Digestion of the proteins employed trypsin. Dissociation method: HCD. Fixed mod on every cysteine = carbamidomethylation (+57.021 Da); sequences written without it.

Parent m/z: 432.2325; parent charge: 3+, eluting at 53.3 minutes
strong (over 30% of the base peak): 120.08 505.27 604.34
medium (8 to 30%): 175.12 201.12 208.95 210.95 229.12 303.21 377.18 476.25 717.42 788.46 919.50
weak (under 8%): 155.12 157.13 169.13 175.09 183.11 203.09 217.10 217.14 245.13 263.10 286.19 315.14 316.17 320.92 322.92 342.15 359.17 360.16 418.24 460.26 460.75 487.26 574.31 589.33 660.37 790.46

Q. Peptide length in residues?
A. 11 amino acid residues.

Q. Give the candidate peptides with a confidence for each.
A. FN[Deamidated]LMAIVSDRK, probability 99%

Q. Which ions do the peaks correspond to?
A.
- 303.21: y2 +RK
- 418.24: y3 +D
- 505.27: y4 +S
- 604.34: y5 +V
- 717.42: y6 +I
- 788.46: y7 +A
- 919.50: y8 +M
- 460.26: y8++
- 574.31: y10++ +N[Deamidated]L
- 263.10: b2 +FN[Deamidated]
- 286.19: y2-NH3
- 487.26: y4-H2O
- 175.09: int MA-CO
- 201.12: int N[Deamidated]L-CO
- 203.09: int MA
- 217.14: int LM-CO
- 229.12: int N[Deamidated]L
- 245.13: int LM
- 316.17: int LMA
- 359.17: int SDR
- 360.16: int N[Deamidated]LM
- 120.08: immonium F
- 460.75: y8++ iso1

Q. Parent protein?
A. Ubiquitin carboxyl-terminal hydrolase isozyme L5 (UCHL5, Q9Y5K5), residues 218 to 228.